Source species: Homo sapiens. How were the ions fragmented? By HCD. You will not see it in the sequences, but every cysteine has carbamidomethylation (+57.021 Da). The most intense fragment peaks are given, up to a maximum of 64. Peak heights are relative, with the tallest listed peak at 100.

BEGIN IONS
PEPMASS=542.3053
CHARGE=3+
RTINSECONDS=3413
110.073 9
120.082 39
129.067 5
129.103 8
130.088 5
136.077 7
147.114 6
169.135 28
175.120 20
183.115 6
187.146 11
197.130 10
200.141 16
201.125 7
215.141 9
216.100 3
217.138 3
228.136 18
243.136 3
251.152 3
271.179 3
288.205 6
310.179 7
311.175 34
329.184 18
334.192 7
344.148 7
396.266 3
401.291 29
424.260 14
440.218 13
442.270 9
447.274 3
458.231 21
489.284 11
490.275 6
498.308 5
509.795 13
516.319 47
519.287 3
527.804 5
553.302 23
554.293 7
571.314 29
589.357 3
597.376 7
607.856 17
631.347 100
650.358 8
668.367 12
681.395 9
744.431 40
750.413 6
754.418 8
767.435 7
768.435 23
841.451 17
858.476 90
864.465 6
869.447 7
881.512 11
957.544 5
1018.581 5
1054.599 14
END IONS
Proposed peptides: {"INTIEPVNIDDLIR": 0.99}
Mods: none
Monoisotopic mass: 1623.8832 Da
Intensity explained: 73%
Protein: Serine/threonine-protein kinase B-raf (BRAF, P15056)
Position in protein: 371-384
Species: Homo sapiens
Measured neutral mass: 1623.894 Da
Order not fixed by the main ion series: I1-N2
Identified fragments:
175.120: y1 +R
288.205: y2 +I
401.291: y3 +L
516.319: y4 +D
631.347: y5 +D
744.431: y6 +I
858.476: y7 +N
957.544: y8 +V
1054.599: y9 +P
527.804: y9^2
228.136: b2 +IN
329.184: b3 +T
442.270: b4 +I
571.314: b5 +E
668.367: b6 +P
767.435: b7 +V
271.179: y2-NH3
498.308: y4-H2O
841.451: y7-NH3
519.287: y9-NH3^2
311.175: b3-H2O
424.260: b4-H2O
553.302: b5-H2O
650.358: b6-H2O
750.413: b7-NH3
200.141: a2
169.135: PV-CO internal
187.146: TI-CO internal
197.130: PV internal
215.141: TI internal
216.100: NT internal
243.136: IE internal
344.148: IDD internal
440.218: EPVN internal
458.231: NTIE internal